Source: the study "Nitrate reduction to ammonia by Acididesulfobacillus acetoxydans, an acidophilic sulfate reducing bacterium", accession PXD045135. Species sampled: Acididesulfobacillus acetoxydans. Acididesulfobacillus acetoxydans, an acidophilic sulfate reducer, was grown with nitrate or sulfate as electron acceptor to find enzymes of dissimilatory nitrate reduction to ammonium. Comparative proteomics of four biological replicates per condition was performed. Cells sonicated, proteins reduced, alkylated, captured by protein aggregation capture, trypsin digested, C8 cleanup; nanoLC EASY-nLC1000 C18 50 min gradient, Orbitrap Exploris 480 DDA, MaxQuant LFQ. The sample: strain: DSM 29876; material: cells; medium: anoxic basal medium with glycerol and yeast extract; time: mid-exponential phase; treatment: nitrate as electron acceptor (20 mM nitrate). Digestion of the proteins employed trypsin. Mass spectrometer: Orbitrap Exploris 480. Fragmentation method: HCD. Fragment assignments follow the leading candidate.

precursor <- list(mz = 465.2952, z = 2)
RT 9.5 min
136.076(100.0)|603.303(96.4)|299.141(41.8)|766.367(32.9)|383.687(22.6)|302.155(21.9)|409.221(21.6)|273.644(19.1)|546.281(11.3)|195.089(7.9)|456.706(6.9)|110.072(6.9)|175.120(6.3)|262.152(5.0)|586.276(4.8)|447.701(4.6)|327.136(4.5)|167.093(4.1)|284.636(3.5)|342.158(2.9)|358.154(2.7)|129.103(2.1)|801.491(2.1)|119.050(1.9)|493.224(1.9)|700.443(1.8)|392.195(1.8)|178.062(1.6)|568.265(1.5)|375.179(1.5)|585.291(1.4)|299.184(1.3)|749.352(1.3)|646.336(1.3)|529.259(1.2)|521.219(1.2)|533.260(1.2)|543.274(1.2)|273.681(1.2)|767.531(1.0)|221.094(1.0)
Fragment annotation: [(175.120, "y1"), (801.491, "y7"), (700.443, "y6")]
ID: KTVLLAER (0.90)
Modified residues: none | Monoisotopic mass: 928.5706 Da | Bonds covered: 3 of 7 | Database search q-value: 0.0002 | Protein match: AP endonuclease family 2 C terminus (DEACI_3316, A0A8S0XZX6) | Residues: 95-102
Probably co-isolated: YYGHFSR [z=2] - y2 262.152, b2 327.136, y3 409.221, y4 546.281, y5 603.303, y6 766.367